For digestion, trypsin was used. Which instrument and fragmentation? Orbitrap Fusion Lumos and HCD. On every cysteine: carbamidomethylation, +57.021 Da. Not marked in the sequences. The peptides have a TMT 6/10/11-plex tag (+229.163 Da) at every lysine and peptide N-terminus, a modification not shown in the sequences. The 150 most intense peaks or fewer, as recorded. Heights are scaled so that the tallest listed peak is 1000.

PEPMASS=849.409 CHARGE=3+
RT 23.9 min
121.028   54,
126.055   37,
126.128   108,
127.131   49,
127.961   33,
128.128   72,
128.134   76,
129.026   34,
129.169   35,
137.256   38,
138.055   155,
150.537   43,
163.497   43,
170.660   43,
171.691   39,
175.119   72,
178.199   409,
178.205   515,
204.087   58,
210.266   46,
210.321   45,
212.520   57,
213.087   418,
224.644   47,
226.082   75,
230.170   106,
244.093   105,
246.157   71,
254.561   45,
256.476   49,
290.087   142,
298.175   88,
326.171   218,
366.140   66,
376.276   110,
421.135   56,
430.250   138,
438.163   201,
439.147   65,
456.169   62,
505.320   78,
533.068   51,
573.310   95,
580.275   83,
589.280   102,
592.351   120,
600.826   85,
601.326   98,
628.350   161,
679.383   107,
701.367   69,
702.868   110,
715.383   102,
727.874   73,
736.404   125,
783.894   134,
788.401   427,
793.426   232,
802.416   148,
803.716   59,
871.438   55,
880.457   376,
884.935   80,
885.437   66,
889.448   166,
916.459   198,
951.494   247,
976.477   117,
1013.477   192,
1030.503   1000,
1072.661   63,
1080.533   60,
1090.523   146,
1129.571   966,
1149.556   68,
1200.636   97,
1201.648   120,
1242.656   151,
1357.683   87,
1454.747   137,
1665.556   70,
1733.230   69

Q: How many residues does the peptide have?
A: Its length is 22 residues.

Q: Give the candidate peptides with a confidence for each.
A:
1) EAPTSSSSNSTSTEASGGSSEK 99%

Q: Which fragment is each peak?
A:
  126.128 reporter
  127.131 reporter
  128.128 reporter
  128.134 reporter
  230.170 tag ion
  376.276 y1
  430.250 b2
  505.320 y2
  592.351 y3
  628.350 b4
  679.383 y4
  715.383 b5
  736.404 y5
  793.426 y6
  802.416 b6
  871.438 b7-H2O
  880.457 y7
  889.448 b7
  951.494 y8
  976.477 b8
  1080.533 y9
  1090.523 b9

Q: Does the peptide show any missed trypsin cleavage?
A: No.

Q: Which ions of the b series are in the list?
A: b2, b4, b5, b6, b7, b8 and b9.

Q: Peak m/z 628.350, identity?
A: Peak at m/z 628.350, assigned b4: the first 4 residues (EAPT), charge 1+.